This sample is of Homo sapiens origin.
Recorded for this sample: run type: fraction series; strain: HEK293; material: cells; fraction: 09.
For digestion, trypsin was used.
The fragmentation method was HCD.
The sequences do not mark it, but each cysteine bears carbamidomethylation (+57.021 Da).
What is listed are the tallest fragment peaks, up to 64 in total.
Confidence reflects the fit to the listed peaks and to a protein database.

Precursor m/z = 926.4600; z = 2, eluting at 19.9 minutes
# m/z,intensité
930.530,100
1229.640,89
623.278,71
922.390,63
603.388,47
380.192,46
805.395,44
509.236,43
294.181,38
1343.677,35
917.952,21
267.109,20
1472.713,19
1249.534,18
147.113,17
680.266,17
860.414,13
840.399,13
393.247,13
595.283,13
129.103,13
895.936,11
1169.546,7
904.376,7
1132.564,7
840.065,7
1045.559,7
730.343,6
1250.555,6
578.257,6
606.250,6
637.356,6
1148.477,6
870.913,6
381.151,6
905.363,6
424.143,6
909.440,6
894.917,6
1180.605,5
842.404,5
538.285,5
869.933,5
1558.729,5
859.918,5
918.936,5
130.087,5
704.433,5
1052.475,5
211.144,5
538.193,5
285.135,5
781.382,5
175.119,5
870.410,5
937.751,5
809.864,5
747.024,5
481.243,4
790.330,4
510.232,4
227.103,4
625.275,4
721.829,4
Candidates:
1. LEHENPSDPQ[Deamidated]TPLVFK - 0.99
PTMs: deamidation on Q10
Elemental formula: C83H126N20O28
Calculated mass: 1850.9050 Da
Error: +0.2 ppm
Intensity explained: 82%
Cleavages seen: 13 of 15
Species: Homo sapiens
Order not shown by the fragments: P6-S7, P12-L13
Ions assigned: 930.530 y8, 1229.640 y11, 623.278 b5, 922.390 b8, 603.388 y5, 380.192 b3, 805.395 y14++, 509.236 b4, 294.181 y2, 1343.677 y12, 917.952 precursor-NH3++, 267.109 internal EH, 1472.713 y13, 1249.534 b11, 147.113 y1, 393.247 y3, 595.283 a5, 129.103 y1-H2O, 904.376 b8-H2O, 1045.559 y9, 730.343 b13++, 606.250 b5-NH3, 637.356 internal PQ[Deamidated]TPLV, 1148.477 b10, 381.151 internal HEN, 905.363 b8-NH3, 538.285 internal PQ[Deamidated]TPL, 869.933 y15++, 1558.729 b14, 130.087 y1-NH3, 704.433 y6, 211.144 internal PL, 481.243 a4, 790.330 b7-NH3, 510.232 b9++, 227.103 internal PQ[Deamidated], 625.275 b11++, 721.829 b13-NH3++